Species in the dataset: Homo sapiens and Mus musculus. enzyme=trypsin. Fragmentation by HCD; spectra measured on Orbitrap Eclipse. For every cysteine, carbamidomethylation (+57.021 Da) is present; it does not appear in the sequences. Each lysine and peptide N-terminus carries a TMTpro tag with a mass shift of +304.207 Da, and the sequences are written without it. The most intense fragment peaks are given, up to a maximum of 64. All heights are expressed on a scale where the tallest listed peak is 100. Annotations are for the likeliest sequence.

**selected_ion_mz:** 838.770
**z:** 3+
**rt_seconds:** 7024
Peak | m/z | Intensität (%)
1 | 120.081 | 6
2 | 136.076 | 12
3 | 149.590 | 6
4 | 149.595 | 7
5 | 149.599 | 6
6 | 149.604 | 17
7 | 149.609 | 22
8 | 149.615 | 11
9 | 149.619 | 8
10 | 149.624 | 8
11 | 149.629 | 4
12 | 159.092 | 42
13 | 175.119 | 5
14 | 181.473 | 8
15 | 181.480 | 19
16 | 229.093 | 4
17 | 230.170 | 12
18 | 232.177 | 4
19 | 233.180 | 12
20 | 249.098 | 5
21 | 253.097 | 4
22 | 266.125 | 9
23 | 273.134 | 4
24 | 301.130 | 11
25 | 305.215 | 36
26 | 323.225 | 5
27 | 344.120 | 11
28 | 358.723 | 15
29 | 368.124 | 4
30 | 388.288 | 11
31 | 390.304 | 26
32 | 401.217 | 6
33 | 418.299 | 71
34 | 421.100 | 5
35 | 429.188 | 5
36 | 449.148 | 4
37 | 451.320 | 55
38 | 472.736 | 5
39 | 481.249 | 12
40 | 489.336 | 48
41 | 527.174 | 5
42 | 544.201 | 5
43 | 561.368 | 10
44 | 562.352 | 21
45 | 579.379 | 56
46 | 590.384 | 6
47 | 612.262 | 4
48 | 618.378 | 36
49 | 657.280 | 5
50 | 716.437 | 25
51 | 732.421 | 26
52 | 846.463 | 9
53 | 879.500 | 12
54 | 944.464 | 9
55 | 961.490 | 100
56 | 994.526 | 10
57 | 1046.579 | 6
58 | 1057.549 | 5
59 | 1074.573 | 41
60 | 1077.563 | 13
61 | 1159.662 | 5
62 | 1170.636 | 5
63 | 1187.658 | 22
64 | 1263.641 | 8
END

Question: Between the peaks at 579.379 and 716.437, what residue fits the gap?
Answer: The spacing comes out at 137.058. That corresponds to histidine (H), residue mass 137.059.

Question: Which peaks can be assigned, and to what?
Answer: 451.320 (y1 +K) | 579.379 (y2 +Q) | 716.437 (y3 +H) | 358.723 (y3^2) | 879.500 (y4 +Y) | 994.526 (y5 +D) | 418.299 (b1 +I) | 489.336 (b2 +A) | 618.378 (b3 +E) | 732.421 (b4 +N) | 846.463 (b5 +N) | 961.490 (b6 +D) | 1074.573 (b7 +L) | 1187.658 (b8 +L) | 561.368 (y2-18) | 562.352 (y2-17) | 1077.563 (y6-64) | 1263.641 (y7-64) | 944.464 (b6-17) | 1057.549 (b7-17) | 1170.636 (b8-17) | 390.304 (a1) | 590.384 (a3) | 1046.579 (a7) | 1159.662 (a8) | 229.093 (internal NN) | 266.125 (internal HQ) | 273.134 (internal YH-28) | 301.130 (internal YH) | 344.120 (internal NND) | 429.188 (internal YHQ) | 449.148 (internal WM(ox)D) | 136.076 (immonium Y) | 159.092 (immonium W) | 305.215 (tag ion)

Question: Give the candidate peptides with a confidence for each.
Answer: IAENNDLLWM(ox)DYHQK (99%)

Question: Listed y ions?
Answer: y1, y2, y3, y4 and y5.

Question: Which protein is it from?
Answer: Myc box-dependent-interacting protein 1 (BIN1, O00499, Homo sapiens), residues 103 to 117 (shared; other genes: 1).

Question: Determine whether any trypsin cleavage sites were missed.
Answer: Zero missed sites.

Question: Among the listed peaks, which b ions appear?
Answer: b1, b2, b3, b4, b5, b6, b7 and b8.